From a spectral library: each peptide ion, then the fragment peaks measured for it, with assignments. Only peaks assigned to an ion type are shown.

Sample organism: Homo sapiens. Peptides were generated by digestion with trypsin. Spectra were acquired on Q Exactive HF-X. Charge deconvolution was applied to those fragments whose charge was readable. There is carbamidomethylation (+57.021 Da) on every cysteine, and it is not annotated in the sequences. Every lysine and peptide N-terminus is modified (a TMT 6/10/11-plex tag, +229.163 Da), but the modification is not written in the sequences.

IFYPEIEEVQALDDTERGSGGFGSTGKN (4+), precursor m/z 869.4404
102.055 17 Imm-E
120.081 33 Imm-F
136.076 17 Imm-Y
227.103 16 PE internal
228.135 9 VQ internal
230.171 73 cleaved tag
241.083 9 EE-H2O internal
243.135 15 EI internal
259.094 25 EE internal
315.260 10 a1+
343.256 22 b1+
490.324 38 b2+
547.342 19 y3+
625.393 9 a3+
648.390 13 y4+
653.389 76 b3+
750.441 11 b4+
879.485 100 b5+
992.570 37 b6+
1121.611 23 b7+
1250.654 21 b8+
1698.830 15 y15+
1813.858 18 y16+
1909.917 12 y17-NH3+
1926.944 21 y17+
1980.957 13 y18-NH3+
1997.978 24 y18+
2109.018 18 y19-NH3+
Chance of being right: 0.98

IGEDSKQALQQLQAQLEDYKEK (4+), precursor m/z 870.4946
101.071 12 Imm-Q
136.076 15 Imm-Y
230.171 87 cleaved tag
315.260 9 a1+
343.255 14 b1+
376.277 33 y1+
505.319 9 y2+
644.347 9 b4+
1025.644 48 y4+
1140.671 10 y5+
1216.697 18 b7+
1269.712 10 y6+
1287.737 16 b8+
1382.802 9 y7+
1400.819 21 b9+
1528.879 21 b10+
1581.893 12 y9+
1656.936 28 b11+
1709.951 8 y10+
1770.023 12 b12+
1898.084 10 b13+
3478.969 100 prec+
Chance of being right: 0.99

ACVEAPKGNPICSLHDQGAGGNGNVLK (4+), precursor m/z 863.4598
110.072 60 Imm-H
230.171 52 cleaved tag
253.094 16 HD internal
301.208 10 b1+
376.277 51 y1+
461.239 11 b2+
489.361 52 y2+
588.430 18 y3+
689.350 25 b4+
759.495 20 y5+
760.389 26 b5+
930.560 12 y7+
987.582 29 y8+
1115.641 22 y10+
1214.700 15 b7+
1357.769 11 a9+
1358.725 12 y12+
1385.765 100 b9+
1495.786 15 y13+
1567.909 16 a11+
1595.904 35 b11+
1727.942 10 a12+
1755.936 30 b12+
1814.972 13 a13+
1824.953 25 b13-H2O+
1842.967 47 b13+
1928.056 22 a14+
1938.036 17 b14-H2O+
1956.051 43 b14+
2093.112 15 b15+
2208.138 66 b16+
2336.196 27 b17+
2393.216 29 b18+
2464.258 13 b19+
2863.399 10 b24+
3450.833 13 prec+
Chance of being right: 0.99